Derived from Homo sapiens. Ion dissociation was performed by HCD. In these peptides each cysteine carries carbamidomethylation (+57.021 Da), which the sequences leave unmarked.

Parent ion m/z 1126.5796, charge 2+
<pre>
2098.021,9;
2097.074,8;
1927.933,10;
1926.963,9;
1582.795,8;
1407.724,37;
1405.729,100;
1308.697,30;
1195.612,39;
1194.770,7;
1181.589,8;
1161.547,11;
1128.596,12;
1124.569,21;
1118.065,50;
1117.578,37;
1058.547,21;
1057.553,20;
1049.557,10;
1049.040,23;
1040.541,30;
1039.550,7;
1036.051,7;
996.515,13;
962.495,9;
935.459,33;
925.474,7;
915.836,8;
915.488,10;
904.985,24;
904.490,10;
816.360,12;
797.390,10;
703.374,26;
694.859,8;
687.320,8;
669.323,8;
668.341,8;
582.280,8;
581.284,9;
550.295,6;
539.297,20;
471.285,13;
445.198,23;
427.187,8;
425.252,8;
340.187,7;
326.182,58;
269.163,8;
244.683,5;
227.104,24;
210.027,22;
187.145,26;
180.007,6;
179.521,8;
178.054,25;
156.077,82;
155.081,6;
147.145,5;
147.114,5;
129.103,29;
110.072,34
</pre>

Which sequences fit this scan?
TIDDLEEKLAQAKEENVGLH
Confidence: 99%
Alternatives: none

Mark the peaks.
Imm-H 110.072
y1 156.077
a2 187.145
y2 269.163
y3 326.182
y4 425.252
b4-H2O 427.187
b4 445.198
y5 539.297
y6 668.341
b6 687.320
y7 797.390
b7 816.360
y16^2 904.490
y8 925.474
y9 996.515
b9-H2O 1039.550
b19-NH3^2 1040.541
b19^2 1049.040
b9 1057.553
parent-H2O^2 1117.578
parent-NH3^2 1118.065
y10 1124.569
b10 1128.596
y11 1195.612
y12 1308.697
b17 1926.963
b19 2097.074